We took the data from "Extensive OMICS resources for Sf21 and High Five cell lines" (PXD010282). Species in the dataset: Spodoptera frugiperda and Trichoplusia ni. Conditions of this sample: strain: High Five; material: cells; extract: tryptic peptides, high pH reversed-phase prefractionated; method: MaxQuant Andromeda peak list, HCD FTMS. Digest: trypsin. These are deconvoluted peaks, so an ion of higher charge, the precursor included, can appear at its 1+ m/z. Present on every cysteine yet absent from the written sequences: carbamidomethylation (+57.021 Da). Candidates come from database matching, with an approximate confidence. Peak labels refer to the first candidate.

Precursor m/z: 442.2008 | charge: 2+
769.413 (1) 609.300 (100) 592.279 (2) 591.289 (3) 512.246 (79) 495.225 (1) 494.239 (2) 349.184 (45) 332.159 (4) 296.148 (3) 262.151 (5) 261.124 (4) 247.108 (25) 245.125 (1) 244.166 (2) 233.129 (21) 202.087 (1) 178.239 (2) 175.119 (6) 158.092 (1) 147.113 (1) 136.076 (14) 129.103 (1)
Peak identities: y1 175.119, y2 262.151, y3 349.184, y4 512.246, y5 609.300, y1-NH3 158.092, y2-NH3 245.125, y3-NH3 332.159, y4-H2O 494.239, y4-NH3 495.225, y5-H2O 591.289, y5-NH3 592.279, y5-H2O 2+ 296.148, a2 247.108, YP-CO internal 233.129, YP internal 261.124, Imm-Y 136.076
Call: [-17.0265]-QYPYSSR
Match probability: 99%
Could also be: none close
Formula: C40H54N10O13
Share of listed intensity explained: 98%
Protein match: Phosphotriesterase-related protein (LOC113498045, A0A7E5VZM3)
Species: Trichoplusia ni
Neutral mass: 882.387 Da